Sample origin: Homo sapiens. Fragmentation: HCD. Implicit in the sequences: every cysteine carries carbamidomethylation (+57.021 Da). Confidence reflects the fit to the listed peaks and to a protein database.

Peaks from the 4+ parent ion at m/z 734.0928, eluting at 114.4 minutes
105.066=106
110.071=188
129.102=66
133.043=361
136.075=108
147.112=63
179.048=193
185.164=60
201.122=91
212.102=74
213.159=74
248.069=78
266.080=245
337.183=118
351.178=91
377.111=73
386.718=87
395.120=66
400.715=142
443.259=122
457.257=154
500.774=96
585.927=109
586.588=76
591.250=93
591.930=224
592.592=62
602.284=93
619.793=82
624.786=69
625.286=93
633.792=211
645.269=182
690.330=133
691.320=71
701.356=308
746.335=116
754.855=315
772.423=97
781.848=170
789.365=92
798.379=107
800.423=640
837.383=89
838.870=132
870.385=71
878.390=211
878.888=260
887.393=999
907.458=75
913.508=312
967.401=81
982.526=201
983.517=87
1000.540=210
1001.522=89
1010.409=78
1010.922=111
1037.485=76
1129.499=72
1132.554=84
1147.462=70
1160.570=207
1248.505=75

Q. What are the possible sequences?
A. TSQREVVLSCPNGGSLTHTYTHIESC - 0.99

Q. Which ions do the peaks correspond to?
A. 887.39 = y16²⁺; 800.42 = b7; 133.04 = C(cam) immonium; 913.51 = b8; 701.36 = b6; 878.89 = y16-NH3²⁺; 266.08 = y2; 591.93 = y16³⁺; 878.39 = y16-H2O²⁺; 1000.54 = b9; 1160.57 = b10; 982.53 = b9-H2O; 179.05 = y1; 110.07 = H immonium; 645.27 = y5; 781.85 = y14²⁺; 457.26 = b8²⁺; 400.72 = b7²⁺; 838.87 = y15²⁺; 1010.92 = y18²⁺; 136.08 = Y immonium; 772.42 = a7; 500.77 = b9²⁺; 602.28 = b5; 351.18 = b6²⁺; 201.12 = LS internal; 983.52 = b9-NH3; 967.40 = y17²⁺; 1010.41 = y8; 248.07 = y2-H2O; 213.16 = VL internal; 212.10 = PN internal; 377.11 = y3-H2O; 1147.46 = y9; 395.12 = y3; 185.16 = VL-CO internal

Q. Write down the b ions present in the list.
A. b5, b6, b7, b8, b9 and b10.

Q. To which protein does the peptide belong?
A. Mucin-2 (MUC2, Q02817), residues 5237 to 5262.

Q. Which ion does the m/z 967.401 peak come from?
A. At m/z 967.401: y17²⁺, corresponding to the last 17 residues (CPNGGSLTHTYTHIESC), charge 2+.